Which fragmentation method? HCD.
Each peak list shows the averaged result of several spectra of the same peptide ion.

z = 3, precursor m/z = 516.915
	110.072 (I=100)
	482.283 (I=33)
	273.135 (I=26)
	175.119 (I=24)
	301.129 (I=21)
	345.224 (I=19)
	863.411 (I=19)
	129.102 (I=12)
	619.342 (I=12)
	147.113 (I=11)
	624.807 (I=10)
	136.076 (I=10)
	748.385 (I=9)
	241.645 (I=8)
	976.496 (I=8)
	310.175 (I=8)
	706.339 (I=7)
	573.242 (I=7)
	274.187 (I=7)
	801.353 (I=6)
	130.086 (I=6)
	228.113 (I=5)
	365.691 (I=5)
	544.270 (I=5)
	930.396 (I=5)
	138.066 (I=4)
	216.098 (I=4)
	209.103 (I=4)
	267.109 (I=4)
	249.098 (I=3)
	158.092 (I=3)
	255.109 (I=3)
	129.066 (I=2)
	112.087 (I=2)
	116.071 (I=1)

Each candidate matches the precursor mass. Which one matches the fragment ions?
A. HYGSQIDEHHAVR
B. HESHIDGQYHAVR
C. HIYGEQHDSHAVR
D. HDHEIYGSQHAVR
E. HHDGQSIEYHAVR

Select A (HYGSQIDEHHAVR). The matched b and y ions number 16 for A, 7 for B, 6 for C, 6 for D and 7 for E.

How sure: 0.99
Identified fragments:
175.12,y1 +R
274.19,y2 +V
345.22,y3 +A
482.28,y4 +H
241.65,y4²⁺
619.34,y5 +H
310.18,y5²⁺
748.39,y6 +E
863.41,y7 +D
976.50,y8 +I
624.81,y11²⁺ +GSQ
706.34,y12²⁺ +Y
301.13,b2 +HY
573.24,b5 +GSQ
801.35,b7 +ID
930.40,b8 +E
158.09,y1-NH3
365.69,y6-H2O²⁺
544.27,y9-NH3²⁺
273.14,a2
209.10,int HA
216.10,int SQ
249.10,int EH-H2O
267.11,int EH
110.07,imm(H)
112.09,imm(R-NH3)
136.08,imm(Y)